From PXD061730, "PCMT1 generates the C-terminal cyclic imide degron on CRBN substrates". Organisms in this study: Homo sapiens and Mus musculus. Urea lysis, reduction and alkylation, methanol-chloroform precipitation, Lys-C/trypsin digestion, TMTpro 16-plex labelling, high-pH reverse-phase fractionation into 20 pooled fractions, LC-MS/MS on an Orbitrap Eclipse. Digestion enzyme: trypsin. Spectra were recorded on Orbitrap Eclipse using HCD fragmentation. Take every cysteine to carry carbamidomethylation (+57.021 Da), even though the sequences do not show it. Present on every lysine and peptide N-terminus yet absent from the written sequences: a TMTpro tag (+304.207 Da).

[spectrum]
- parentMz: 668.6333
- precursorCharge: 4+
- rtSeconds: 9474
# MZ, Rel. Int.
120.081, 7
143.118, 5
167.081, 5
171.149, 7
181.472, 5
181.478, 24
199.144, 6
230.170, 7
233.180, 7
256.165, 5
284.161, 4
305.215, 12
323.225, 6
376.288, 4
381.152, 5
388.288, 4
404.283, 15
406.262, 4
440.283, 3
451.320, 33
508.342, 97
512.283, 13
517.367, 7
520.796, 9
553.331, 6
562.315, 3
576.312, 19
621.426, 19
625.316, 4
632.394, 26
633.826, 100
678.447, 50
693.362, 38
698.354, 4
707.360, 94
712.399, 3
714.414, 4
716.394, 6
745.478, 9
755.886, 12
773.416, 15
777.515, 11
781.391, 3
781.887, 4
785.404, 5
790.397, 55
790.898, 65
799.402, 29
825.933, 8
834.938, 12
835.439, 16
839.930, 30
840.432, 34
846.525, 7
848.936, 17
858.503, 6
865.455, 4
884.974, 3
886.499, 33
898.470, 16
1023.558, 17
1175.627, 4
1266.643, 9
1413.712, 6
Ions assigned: 451.320: y1; 508.342: y2; 621.426: y3; 678.447: y4; 777.515: y5; 406.262: b1; 553.331: b2; 716.394: b3; 773.416: b4; 886.499: b5; 1023.558: b6; 512.283: b6++; 576.312: b7++; 1266.643: b8; 633.826: b8++; 1413.712: b9; 707.360: b9++; 755.886: b10++; 799.402: b11++; 848.936: b12++; 898.470: b13++; 625.316: b8-NH3++; 698.354: b9-H2O++; 790.397: b11-H2O++; 839.930: b12-H2O++; 858.503: a5; 171.149: VV-CO internal; 199.144: VV internal; 256.165: VVG internal; 284.161: PSV internal; 381.152: HQD internal; 120.081: imm. F; 305.215: cleaved tag; 790.898: b11-H2O++ 13C; 840.432: b12-H2O++ 13C
Proposed peptides:
- TFYGLHQDFPSVVVVGLGK (confident, 99%)
Precursor mass error: +0.4 ppm
Explained intensity: 77%
Cleavages seen: 18 of 18
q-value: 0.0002
Protein's organism: Mus musculus